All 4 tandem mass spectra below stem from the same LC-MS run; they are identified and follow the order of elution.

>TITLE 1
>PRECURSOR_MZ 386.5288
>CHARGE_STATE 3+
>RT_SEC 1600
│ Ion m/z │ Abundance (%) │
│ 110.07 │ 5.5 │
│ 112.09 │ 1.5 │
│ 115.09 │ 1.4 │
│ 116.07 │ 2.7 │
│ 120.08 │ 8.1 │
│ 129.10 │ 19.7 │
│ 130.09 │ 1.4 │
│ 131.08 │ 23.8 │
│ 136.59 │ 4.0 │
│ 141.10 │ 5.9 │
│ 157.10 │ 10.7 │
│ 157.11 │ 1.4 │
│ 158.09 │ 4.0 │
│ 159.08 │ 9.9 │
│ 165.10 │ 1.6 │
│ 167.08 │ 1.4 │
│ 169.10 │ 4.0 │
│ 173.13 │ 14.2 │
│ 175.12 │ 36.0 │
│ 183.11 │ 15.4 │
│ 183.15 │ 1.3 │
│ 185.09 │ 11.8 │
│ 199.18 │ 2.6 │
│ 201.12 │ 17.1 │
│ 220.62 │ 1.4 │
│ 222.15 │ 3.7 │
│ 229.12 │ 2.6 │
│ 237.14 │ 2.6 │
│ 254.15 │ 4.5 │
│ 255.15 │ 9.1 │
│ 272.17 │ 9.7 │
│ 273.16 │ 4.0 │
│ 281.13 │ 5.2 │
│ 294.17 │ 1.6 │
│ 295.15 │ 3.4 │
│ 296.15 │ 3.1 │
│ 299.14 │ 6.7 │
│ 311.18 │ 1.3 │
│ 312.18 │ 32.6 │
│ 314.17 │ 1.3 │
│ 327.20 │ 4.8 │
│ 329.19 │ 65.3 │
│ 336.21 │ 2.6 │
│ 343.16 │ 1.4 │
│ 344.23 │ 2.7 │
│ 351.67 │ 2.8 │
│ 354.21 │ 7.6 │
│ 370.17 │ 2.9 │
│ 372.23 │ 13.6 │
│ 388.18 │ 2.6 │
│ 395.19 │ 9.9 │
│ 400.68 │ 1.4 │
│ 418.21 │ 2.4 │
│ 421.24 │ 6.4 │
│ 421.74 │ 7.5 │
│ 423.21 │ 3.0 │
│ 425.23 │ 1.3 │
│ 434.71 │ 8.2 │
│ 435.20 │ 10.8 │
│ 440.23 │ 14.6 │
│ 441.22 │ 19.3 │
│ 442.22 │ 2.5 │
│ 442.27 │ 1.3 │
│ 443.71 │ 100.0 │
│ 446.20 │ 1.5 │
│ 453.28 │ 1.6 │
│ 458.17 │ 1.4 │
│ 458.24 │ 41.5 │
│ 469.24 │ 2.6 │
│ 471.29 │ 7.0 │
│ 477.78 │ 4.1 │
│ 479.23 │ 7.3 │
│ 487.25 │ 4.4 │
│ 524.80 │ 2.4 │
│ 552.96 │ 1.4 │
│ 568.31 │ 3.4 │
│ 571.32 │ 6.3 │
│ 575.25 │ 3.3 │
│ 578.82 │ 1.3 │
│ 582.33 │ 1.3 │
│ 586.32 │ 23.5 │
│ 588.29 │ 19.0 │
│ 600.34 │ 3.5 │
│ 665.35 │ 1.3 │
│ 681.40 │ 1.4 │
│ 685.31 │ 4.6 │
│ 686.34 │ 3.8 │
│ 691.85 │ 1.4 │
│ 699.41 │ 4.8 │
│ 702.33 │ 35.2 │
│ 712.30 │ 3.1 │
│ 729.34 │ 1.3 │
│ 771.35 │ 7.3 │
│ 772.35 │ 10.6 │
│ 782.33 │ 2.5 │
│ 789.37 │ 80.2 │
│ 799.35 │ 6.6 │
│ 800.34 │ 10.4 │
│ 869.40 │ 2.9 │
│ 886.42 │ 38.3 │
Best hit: ISAPSNFEHR (confident, 99%)
Annotation:
imm(H): 110.07
imm(R-NH3): 112.09
imm(F): 120.08
internal SA-CO: 131.08
internal AP-CO: 141.10
internal PS-CO: 157.10
y1-H2O+: 157.11
y1-NH3+: 158.09
internal SA: 159.08
internal PS-H2O: 167.08
internal AP: 169.10
a2+: 173.13
y1+: 175.12
b2-H2O+: 183.11
internal PS: 185.09
b2+: 201.12
b3-H2O+: 254.15
internal PSN-H2O: 281.13
y2-H2O+: 294.17
y2-NH3+: 295.15
y7+++: 296.15
internal PSN: 299.14
y2+: 312.18
y5-NH3++: 343.16
y5++: 351.67
internal APSN: 370.17
y6++: 395.19
y7-H2O++: 434.71
y7-NH3++: 435.20
y3+: 441.22
y7++: 443.71
internal PSNF: 446.20
y8++: 479.23
internal PSNFE: 575.25
y4+: 588.29
y5-NH3+: 685.31
y5+: 702.33
internal PSNFEH: 712.30
y6-H2O+: 771.35
y6-NH3+: 772.35
y6+: 789.37
y7+: 886.42

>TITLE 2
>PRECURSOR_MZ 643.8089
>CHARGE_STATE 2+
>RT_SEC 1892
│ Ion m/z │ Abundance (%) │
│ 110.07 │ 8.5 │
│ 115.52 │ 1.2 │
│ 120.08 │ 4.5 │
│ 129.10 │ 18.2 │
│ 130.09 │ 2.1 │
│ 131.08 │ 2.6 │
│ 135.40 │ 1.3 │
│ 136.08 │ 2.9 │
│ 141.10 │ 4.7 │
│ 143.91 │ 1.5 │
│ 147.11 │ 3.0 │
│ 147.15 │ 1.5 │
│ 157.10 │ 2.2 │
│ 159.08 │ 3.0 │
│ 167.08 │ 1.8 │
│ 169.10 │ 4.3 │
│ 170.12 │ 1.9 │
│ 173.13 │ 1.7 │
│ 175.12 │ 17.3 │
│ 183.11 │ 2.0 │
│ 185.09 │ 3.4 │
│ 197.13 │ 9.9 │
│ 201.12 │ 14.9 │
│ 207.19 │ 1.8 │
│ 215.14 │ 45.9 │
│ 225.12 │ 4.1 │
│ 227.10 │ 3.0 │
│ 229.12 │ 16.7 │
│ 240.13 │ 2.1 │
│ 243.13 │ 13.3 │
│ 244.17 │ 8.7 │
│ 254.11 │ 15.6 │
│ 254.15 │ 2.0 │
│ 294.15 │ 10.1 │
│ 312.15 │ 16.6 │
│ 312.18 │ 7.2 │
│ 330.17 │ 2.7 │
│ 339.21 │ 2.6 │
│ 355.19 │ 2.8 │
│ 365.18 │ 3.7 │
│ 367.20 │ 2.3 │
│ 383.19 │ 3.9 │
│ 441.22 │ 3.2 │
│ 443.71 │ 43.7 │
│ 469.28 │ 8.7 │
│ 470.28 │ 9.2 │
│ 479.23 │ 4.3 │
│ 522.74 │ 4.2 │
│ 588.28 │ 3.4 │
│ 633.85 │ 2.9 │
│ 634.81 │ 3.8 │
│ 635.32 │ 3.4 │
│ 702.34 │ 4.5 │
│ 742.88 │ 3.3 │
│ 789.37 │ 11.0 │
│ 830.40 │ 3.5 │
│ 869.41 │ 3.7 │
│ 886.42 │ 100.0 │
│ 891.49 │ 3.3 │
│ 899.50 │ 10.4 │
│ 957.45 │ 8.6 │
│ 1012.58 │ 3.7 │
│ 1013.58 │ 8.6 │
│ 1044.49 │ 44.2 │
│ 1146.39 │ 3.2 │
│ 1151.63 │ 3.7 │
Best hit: EISAPSNFEHR (confident, 99%)
Annotation:
imm(H): 110.07
imm(F): 120.08
internal SA-CO: 131.08
internal AP-CO: 141.10
internal PS-CO: 157.10
internal SA: 159.08
internal PS-H2O: 167.08
internal AP: 169.10
internal IS-CO: 173.13
y1+: 175.12
internal IS-H2O: 183.11
internal PS: 185.09
internal IS: 201.12
a2+: 215.14
b2-H2O+: 225.12
b2+: 243.13
b3-H2O+: 312.15
b3+: 330.17
b4-H2O+: 383.19
y3+: 441.22
y7++: 443.71
y8++: 479.23
y9++: 522.74
y4+: 588.28
precursor-H2O++: 634.81
y5+: 702.34
y6+: 789.37
y7-NH3+: 869.41
y7+: 886.42
y8+: 957.45
y9+: 1044.49

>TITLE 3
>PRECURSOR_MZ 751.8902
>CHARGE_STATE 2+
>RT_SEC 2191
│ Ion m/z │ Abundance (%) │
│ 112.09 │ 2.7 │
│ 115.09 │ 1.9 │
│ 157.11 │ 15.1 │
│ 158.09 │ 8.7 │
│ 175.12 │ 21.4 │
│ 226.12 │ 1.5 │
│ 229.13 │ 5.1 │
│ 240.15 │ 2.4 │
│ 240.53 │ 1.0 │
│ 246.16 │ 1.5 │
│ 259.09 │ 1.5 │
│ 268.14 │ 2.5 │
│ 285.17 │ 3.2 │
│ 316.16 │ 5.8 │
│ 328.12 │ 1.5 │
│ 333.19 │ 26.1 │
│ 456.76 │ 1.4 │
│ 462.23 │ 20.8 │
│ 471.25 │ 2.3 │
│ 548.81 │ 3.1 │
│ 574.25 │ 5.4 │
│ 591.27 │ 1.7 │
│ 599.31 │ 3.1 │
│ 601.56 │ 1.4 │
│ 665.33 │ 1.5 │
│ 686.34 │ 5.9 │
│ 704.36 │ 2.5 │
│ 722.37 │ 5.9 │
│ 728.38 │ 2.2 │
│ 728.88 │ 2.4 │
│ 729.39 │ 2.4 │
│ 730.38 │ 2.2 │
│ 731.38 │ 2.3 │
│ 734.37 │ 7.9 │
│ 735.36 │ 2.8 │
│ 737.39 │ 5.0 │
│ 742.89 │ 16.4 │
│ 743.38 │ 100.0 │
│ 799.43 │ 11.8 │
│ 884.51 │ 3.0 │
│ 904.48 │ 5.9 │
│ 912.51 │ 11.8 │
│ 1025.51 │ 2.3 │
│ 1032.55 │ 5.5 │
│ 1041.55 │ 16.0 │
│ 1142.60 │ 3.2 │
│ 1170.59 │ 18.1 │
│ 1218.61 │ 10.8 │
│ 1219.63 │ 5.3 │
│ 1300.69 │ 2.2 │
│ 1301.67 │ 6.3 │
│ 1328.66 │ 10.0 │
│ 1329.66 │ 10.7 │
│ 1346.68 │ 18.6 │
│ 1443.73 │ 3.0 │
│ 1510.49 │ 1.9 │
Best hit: RQWQSLIEESAR (confident, 99%)
Annotation:
imm(R-NH3): 112.09
y1-H2O+: 157.11
y1-NH3+: 158.09
y1+: 175.12
y2-NH3+: 229.13
y2+: 246.16
internal EE: 259.09
b2-NH3+: 268.14
b2+: 285.17
y3-NH3+: 316.16
y3+: 333.19
b7++: 456.76
y4+: 462.23
b3+: 471.25
y5-NH3+: 574.25
y5+: 591.27
b4+: 599.31
y11-NH3++: 665.33
b5+: 686.34
y6+: 704.36
precursor-H2O++: 742.89
precursor-NH3++: 743.38
b6+: 799.43
a7+: 884.51
y8+: 904.48
b7+: 912.51
y9+: 1032.55
b8+: 1041.55
a9+: 1142.60
b9+: 1170.59
y10+: 1218.61
b11+: 1328.66
y11-NH3+: 1329.66
y11+: 1346.68

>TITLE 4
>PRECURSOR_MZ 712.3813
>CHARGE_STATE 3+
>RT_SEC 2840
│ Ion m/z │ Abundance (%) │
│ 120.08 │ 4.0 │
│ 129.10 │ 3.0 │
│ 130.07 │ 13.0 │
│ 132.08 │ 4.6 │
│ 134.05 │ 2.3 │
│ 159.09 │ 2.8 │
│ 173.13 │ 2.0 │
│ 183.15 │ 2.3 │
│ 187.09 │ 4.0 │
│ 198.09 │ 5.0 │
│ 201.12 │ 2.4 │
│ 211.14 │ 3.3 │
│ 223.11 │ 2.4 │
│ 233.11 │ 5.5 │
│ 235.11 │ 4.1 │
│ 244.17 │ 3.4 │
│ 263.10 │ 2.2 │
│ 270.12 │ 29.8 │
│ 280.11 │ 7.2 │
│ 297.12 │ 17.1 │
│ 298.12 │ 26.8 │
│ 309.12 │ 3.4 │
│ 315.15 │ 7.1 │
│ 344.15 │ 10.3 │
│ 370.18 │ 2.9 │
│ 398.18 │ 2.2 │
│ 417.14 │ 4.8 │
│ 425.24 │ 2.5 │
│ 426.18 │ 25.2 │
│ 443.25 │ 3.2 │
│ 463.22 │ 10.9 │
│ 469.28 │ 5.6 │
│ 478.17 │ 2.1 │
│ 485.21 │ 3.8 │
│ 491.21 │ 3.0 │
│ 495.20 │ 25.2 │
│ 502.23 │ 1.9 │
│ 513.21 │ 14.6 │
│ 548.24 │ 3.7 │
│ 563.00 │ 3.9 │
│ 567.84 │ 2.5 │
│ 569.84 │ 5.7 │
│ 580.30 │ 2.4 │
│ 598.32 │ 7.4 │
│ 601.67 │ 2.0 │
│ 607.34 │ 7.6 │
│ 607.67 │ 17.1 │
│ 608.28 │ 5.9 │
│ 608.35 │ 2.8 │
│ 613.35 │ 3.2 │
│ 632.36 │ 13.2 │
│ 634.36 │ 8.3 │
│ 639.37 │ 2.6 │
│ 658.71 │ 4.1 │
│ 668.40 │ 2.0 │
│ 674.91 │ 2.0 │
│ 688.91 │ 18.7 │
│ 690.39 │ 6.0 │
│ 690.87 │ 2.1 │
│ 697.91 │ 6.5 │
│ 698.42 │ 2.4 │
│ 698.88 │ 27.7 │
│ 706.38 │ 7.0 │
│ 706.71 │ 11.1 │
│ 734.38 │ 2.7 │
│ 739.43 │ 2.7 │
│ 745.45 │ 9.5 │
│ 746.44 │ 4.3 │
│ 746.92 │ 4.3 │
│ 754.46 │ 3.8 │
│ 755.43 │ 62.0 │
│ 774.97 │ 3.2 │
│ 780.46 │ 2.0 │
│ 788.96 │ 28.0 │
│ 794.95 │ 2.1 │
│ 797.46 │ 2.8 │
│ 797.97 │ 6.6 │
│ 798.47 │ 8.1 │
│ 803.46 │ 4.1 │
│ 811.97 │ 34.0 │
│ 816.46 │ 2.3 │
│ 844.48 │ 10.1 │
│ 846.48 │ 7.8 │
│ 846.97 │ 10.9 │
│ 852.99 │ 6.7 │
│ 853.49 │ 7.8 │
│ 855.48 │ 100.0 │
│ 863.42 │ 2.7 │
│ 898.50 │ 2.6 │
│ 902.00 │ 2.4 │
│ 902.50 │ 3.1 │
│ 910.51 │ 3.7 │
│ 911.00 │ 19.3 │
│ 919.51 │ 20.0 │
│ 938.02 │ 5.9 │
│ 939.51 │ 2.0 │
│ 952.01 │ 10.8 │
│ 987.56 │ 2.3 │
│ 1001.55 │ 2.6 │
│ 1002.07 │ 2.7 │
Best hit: (pyro)-QWQSLIEESARRPKPLVD (confident, 99%)
Annotation:
y1+: 134.05
imm(W): 159.09
internal SL-CO: 173.13
internal PL-CO: 183.15
internal SL: 201.12
internal PL: 211.14
y2+: 233.11
a2+: 270.12
b2-H2O+: 280.11
b2+: 298.12
internal WQ: 315.15
a3+: 398.18
y4-H2O+: 425.24
b3+: 426.18
y4+: 443.25
a4+: 485.21
b4-H2O+: 495.20
b4+: 513.21
y10++: 569.84
b5-H2O+: 608.28
y16+++: 613.35
y11++: 634.36
y6+: 668.40
y12++: 698.88
precursor-H2O+++: 706.38
precursor-NH3+++: 706.71
y13-NH3++: 746.92
y13++: 755.43
y14-NH3++: 803.46
y14++: 811.97
y15-H2O++: 846.48
y15-NH3++: 846.97
y15++: 855.48
y16-H2O++: 910.51
y16-NH3++: 911.00
y16++: 919.51
b16++: 952.01
b17++: 1001.55

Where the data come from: Organism(s): Homo sapiens. Peptide fragmentation: HCD.